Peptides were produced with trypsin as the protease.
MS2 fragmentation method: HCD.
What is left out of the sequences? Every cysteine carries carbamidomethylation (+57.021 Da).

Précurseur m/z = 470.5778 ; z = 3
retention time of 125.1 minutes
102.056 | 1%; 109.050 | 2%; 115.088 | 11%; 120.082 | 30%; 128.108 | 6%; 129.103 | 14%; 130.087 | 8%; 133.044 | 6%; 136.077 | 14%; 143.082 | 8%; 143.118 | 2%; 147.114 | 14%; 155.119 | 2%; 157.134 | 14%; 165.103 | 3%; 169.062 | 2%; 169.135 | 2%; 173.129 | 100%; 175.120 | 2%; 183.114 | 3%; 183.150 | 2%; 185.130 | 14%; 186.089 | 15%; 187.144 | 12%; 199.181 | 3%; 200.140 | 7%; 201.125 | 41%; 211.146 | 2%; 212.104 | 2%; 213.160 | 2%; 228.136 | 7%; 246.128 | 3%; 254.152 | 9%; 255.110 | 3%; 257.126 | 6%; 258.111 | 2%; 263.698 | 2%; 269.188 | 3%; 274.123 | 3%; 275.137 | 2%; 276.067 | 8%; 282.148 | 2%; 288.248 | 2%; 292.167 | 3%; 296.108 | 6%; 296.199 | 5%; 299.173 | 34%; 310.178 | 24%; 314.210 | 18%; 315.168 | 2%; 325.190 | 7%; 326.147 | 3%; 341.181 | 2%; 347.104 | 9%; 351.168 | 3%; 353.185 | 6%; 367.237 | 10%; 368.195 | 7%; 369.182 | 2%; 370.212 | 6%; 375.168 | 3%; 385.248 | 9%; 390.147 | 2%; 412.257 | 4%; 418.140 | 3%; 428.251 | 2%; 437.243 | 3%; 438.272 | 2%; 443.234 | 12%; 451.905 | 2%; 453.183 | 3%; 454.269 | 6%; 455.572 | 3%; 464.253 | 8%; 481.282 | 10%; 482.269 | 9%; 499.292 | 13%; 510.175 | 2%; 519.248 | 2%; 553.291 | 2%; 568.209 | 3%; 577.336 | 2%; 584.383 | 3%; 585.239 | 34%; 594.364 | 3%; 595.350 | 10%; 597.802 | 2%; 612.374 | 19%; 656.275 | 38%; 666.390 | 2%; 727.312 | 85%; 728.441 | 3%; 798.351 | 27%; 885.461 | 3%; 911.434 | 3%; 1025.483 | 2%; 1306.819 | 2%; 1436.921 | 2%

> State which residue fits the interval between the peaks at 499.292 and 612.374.
Observed difference: 113.082. Matching residue: leucine or isoleucine (L/I). Residue mass: 113.084.

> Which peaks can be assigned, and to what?
115.09 = int(AA-CO) | 129.10 = y1-H2O | 130.09 = y1-NH3 | 133.04 = imm C(cam) | 136.08 = imm Y | 143.08 = int(AA) | 147.11 = y1 | 157.13 = int(IA-CO) | 173.13 = a2 | 183.11 = b2-H2O | 185.13 = int(IA) | 186.09 = int(AN) | 200.14 = int(NL-CO) | 201.13 = b2 | 228.14 = int(NL) | 258.11 = int(AAN(+0.98)) | 276.07 = int(N(+0.98)C) | 292.17 = y2-H2O | 296.20 = b3-H2O | 299.17 = int(IAN) | 310.18 = y2 | 314.21 = b3 | 347.10 = int(AN(+0.98)C) | 367.24 = b4-H2O | 370.21 = int(ANLA) | 385.25 = b4 | 412.26 = int(LIAN) | 418.14 = int(AAN(+0.98)C) | 453.18 = y3-NH3 | 481.28 = b5-H2O | 482.27 = b5-NH3 | 499.29 = b5 | 568.21 = y4-NH3 | 584.38 = a6 | 585.24 = y4 | 594.36 = b6-H2O | 595.35 = b6-NH3 | 612.37 = b6 | 656.28 = y5 | 666.39 = b7-NH3 | 727.31 = y6 | 798.35 = y7 | 911.43 = y8 | 1025.48 = y9

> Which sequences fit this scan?
SLIANLAAAN(+0.98)CYK
Assignment confidence: 0.99